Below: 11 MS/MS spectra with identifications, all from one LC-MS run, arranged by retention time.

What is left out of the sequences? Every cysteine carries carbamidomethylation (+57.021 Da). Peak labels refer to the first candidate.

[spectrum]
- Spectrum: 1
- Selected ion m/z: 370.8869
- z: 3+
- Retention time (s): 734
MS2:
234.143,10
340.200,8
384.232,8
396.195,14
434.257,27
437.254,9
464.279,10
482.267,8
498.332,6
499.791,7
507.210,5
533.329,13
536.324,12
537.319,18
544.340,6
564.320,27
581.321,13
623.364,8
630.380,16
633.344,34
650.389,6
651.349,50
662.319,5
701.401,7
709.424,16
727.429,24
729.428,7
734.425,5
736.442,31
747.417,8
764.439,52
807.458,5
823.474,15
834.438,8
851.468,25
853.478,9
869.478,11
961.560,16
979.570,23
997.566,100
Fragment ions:
234.14  y2
434.26  y4
533.33  y5
630.38  y6
727.43  y7
997.57  y9
384.23  b3
764.44  b7
709.42  y7-H2O
979.57  y9-H2O
747.42  b7-NH3
736.44  a7
581.32  PPVSLS internal
Ranked matches:
* INRPPVSLSK (confidence 99%)

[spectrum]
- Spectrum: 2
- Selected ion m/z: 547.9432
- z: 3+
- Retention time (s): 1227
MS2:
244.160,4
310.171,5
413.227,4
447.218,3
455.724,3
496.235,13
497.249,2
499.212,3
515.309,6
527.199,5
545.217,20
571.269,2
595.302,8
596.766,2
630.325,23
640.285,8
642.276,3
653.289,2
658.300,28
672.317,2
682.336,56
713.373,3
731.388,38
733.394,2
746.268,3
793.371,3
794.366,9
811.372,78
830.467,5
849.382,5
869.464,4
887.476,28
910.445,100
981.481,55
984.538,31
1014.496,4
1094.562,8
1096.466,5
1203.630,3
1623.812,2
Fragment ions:
244.16  y2
515.31  y5
731.39  y7
887.48  y9
984.54  y10
545.22  b5
658.30  b6
713.37  y7-H2O
869.46  y9-H2O
640.29  b6-H2O
794.37  b8-H2O
447.22  b9-H2O^2
571.27  PGVTDT internal
Ranked matches:
* KGDEDIPGVTDTVAPK (confidence 90%)
Another precursor seems to contribute: IAVESVADYK (2+, m/z 547.78): y4 496.24, y5 595.30, y6 682.34, y8 910.45, y9 981.48

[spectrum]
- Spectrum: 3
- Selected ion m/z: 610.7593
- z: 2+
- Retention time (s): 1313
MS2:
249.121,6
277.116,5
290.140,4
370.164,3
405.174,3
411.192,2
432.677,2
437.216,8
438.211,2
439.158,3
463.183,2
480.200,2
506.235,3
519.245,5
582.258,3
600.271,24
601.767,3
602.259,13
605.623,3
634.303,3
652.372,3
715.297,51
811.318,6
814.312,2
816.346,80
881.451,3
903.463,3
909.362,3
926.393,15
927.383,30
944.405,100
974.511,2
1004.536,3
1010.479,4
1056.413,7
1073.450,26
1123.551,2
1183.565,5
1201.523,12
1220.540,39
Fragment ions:
290.14  y2
437.22  y3
600.27  y4
715.30  y5
816.35  y6
944.41  y7
1073.45  y8
277.12  b2
405.17  b3
582.26  y4-H2O
926.39  y7-H2O
927.38  y7-NH3
1056.41  y8-NH3
249.12  a2
Ranked matches:
* FEQTDYFDR (confidence 99%)

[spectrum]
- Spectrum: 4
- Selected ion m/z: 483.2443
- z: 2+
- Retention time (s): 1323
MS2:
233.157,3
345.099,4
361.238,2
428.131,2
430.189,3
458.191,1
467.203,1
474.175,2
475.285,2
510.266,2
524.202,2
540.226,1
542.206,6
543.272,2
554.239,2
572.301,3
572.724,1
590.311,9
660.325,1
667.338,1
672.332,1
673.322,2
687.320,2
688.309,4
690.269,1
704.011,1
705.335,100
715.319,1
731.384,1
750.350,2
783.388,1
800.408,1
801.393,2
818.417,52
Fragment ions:
361.24  y3
475.29  y4
590.31  y5
705.34  y6
818.42  y7
572.30  y5-H2O
687.32  y6-H2O
688.31  y6-NH3
800.41  y7-H2O
801.39  y7-NH3
345.10  DDN internal
Ranked matches:
* FLDDNLTK (confidence 99%)

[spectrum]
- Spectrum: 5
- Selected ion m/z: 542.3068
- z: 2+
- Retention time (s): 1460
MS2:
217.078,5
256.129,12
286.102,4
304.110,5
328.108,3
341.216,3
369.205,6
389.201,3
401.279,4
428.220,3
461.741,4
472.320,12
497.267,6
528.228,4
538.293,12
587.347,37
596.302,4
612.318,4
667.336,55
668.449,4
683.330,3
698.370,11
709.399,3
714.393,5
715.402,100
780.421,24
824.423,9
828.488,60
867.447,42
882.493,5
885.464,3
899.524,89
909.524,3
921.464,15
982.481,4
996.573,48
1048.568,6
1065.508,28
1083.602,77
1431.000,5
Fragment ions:
401.28  y3
472.32  y4
587.35  y5
715.40  y6
828.49  y7
899.52  y8
996.57  y9
256.13  b3
497.27  b5
683.33  b7
698.37  y6-NH3
882.49  y8-NH3
1083.60  precursor
596.30  PALQDA internal
Ranked matches:
* SPALQDAIIR (confidence 99%)

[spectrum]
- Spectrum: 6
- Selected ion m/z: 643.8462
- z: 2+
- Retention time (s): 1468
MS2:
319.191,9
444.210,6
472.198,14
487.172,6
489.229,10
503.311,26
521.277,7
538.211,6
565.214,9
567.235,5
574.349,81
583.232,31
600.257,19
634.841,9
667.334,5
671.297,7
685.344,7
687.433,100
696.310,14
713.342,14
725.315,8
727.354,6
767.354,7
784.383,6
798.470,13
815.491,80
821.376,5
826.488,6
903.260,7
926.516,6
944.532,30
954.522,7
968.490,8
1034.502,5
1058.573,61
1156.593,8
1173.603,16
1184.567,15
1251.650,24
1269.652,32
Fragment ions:
319.19  y3
503.31  y5
574.35  y6
687.43  y7
815.49  y8
944.53  y9
1058.57  y10
1173.60  y11
472.20  b4
600.26  b5
713.34  b6
784.38  b7
968.49  b9
798.47  y8-NH3
926.52  y9-H2O
521.28  y10-NH3^2
583.23  b5-NH3
696.31  b6-NH3
767.35  b7-NH3
685.34  a6
634.84  precursor-H2O^2
487.17  DNEQ internal
Ranked matches:
* LDNEQIAALTAK (confidence 99%)

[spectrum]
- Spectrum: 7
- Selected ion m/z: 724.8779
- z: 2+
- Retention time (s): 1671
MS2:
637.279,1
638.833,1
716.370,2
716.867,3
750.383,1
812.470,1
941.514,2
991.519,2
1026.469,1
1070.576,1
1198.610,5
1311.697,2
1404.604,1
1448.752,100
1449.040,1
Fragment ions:
812.47  y6
941.51  y7
1070.58  y8
1198.61  y9
1311.70  y10
637.28  b5
750.38  b6
991.52  b8
716.37  precursor-NH3^2
1448.75  precursor
716.87  precursor-NH3^2+i
Ranked matches:
* HLQEEILQPWR (confidence 90%)

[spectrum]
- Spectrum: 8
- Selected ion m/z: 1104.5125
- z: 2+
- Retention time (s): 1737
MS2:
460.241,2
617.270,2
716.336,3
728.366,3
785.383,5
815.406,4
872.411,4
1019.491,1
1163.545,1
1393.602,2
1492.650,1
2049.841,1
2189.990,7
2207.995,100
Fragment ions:
460.24  y4
728.37  y7
785.38  y8
872.41  y9
1019.49  y10
1163.55  y12
1393.60  y14
1492.65  y15
617.27  b6
716.34  b7
815.41  b8
2208.00  precursor
Ranked matches:
* ASESLEVVDDGSFSGPGNEGVR (confidence 90%)

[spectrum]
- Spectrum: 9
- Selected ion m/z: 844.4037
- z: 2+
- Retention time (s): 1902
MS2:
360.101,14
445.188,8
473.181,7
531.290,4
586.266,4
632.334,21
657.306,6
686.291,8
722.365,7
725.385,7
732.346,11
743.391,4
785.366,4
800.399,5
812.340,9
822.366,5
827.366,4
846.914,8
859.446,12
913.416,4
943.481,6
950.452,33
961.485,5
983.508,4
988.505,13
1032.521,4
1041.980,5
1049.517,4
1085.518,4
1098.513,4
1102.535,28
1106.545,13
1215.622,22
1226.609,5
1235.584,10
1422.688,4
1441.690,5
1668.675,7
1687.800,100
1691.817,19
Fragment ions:
531.29  y4
632.33  y5
859.45  y7
988.51  y8
1102.54  y9
1215.62  y10
722.37  y12^2
360.10  b3
473.18  b4
586.27  b5
1085.52  y9-NH3
812.34  b7-NH3
445.19  a4
1687.80  precursor
Ranked matches:
* EDDILNENITNIER (confidence 99%)

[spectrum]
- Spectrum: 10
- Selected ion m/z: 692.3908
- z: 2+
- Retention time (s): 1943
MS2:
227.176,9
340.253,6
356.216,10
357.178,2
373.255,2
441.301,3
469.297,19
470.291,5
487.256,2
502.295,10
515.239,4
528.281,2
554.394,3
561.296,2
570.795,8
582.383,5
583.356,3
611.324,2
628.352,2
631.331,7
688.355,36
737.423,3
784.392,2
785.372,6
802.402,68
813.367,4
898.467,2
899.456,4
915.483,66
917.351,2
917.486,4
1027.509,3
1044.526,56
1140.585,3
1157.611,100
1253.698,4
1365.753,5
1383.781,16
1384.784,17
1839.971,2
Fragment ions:
373.26  y3
502.30  y4
631.33  y5
688.36  y6
802.40  y7
915.48  y8
1044.53  y9
1157.61  y10
227.18  b2
340.25  b3
469.30  b4
582.38  b5
784.39  y7-H2O
785.37  y7-NH3
898.47  y8-NH3
1027.51  y9-NH3
1140.59  y10-NH3
570.80  y10-NH3^2
441.30  a4
1383.78  precursor
356.22  ILE internal
1384.78  precursor+i
Ranked matches:
* LILELNGEEVVR (confidence 99%)

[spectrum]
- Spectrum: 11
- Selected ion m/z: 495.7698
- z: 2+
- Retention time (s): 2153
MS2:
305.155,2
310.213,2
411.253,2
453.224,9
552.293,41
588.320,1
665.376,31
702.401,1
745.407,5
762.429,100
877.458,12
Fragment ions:
453.22  y3
552.29  y4
665.38  y5
762.43  y6
877.46  y7
745.41  y6-NH3
310.21  PLV internal
588.32  PLVMF internal
Ranked matches:
* IDPLVMFR (confidence 99%)

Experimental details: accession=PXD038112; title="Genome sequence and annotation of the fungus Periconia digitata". This one is from Periconia digitata. Sample details: strain: Y3 (CNCM I-4278); material: mycelium. Cleavage enzyme: trypsin. Recorded on timsTOF Pro.